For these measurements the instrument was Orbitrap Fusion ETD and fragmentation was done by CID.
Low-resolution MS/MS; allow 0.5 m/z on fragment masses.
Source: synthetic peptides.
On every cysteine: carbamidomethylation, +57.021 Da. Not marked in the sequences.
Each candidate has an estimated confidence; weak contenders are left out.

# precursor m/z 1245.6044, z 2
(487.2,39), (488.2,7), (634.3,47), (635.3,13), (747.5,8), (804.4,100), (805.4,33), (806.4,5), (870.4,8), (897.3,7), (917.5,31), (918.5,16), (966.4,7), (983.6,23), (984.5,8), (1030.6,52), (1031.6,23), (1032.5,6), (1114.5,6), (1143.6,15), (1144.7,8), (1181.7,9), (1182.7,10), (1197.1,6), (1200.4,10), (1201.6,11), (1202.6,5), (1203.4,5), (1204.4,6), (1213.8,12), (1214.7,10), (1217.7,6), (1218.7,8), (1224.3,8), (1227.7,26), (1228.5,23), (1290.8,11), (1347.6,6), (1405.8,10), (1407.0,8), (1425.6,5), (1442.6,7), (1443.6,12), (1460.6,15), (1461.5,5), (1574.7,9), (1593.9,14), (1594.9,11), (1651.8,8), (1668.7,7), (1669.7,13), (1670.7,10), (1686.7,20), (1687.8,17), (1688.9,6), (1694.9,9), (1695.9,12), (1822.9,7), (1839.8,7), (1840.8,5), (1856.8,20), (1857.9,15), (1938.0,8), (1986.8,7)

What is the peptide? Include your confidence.
M(ox)ENYNQTSTDFILLGLFPQSR (prob. 0.99)

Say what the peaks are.
y4 at 487.2 | y5 at 634.3 | y6 at 747.5 | y7 at 804.4 | y8 at 917.5 | y9 at 1030.6 | y10 at 1143.6 | y11 at 1290.8 | y12 at 1405.8 | y14 at 1593.9 | y15 at 1694.9 | y16 at 1822.9 | b7 at 897.3 | b10 at 1200.4 | b11 at 1347.6 | b12 at 1460.6 | b14 at 1686.7 | b16 at 1856.8 | b8-H2O at 966.4 | b12-H2O at 1442.6 | b12-NH3 at 1443.6 | b14-H2O at 1668.7 | b14-NH3 at 1669.7 | b16-NH3 at 1839.8 | b17-NH3 at 1986.8 | y4 isotope at 488.2 | y5 isotope at 635.3 | y7 isotope at 805.4 | y8 isotope at 918.5 | y9 isotope at 1031.6 | y10 isotope at 1144.7 | y12 isotope at 1407.0 | b12 isotope at 1461.5 | y14 isotope at 1594.9 | b14-NH3 isotope at 1670.7 | b14 isotope at 1687.8 | b16-NH3 isotope at 1840.8 | b16 isotope at 1857.9